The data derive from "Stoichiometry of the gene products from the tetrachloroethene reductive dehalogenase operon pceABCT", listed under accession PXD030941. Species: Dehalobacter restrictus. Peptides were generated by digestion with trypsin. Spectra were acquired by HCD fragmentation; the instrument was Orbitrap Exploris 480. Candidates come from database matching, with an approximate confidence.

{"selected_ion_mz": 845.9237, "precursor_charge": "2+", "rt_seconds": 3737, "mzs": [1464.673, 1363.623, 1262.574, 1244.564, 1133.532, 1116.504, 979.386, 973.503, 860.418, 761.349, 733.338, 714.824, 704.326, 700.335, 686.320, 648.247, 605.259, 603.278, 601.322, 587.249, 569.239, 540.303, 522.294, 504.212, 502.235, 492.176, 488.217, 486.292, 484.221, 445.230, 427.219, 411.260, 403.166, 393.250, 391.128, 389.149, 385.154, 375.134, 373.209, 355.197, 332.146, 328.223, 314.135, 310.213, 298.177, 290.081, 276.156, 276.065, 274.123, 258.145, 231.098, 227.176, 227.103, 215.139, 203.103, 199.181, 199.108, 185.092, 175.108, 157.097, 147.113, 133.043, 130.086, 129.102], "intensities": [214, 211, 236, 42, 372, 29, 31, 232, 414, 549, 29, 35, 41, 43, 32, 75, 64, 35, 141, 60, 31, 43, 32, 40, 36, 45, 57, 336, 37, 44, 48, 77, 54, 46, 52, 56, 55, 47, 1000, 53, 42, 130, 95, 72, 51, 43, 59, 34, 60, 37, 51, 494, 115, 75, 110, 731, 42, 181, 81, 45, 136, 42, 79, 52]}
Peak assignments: 147.11 = y1 | 276.16 = y2 | 373.21 = y3 | 486.29 = y4 | 601.32 = y5 | 761.35 = y6 | 860.42 = y7 | 973.50 = y8 | 1133.53 = y9 | 1262.57 = y10 | 1363.62 = y11 | 1464.67 = y12 | 227.18 = b2 | 328.22 = b3 | 129.10 = y1-H2O | 130.09 = y1-NH3 | 258.15 = y2-H2O | 355.20 = y3-H2O | 1116.50 = y9-NH3 | 1244.56 = y10-H2O | 310.21 = b3-H2O | 411.26 = b4-H2O | 540.30 = b5-H2O | 700.34 = b6-H2O | 199.18 = a2 | 175.11 = TT-CO internal | 185.09 = TT-H2O internal | 199.11 = PE-CO internal | 203.10 = TT internal | 215.14 = LT internal | 227.10 = PE internal | 231.10 = TE internal | 274.12 = C[+57.0215]L internal | 276.07 = C[+57.0215]D internal | 290.08 = EC[+57.0215] internal | 314.14 = TTE-H2O internal | 332.15 = TTE internal | 375.13 = VC[+57.0215]D internal | 385.15 = EC[+57.0215]L-H2O internal | 389.15 = C[+57.0215]DL internal | 391.13 = TEC[+57.0215] internal | 403.17 = EC[+57.0215]L internal | 445.23 = LTTE internal | 488.22 = LVC[+57.0215]D internal | 492.18 = TTEC[+57.0215] internal | 502.24 = EC[+57.0215]LV internal | 504.21 = TEC[+57.0215]L internal | 133.04 = C(cam) immonium
Peptide candidates:
1. LLTTEC[+57.0215]LVC[+57.0215]DLPEK 0.99
Formula: C72H123N17O25S2 | Intensity explained: 91% | Cleavages seen: 12 of 13 | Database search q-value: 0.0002 | Protein: Chaperonin GroEL (groL, A0A857DKG4) | Protein positions: 511-524 | Taxon: Dehalobacter restrictus | Precursor neutral mass: 1689.833 Da | Specificity: one end was not made by the enzyme | Order not shown by the fragments: none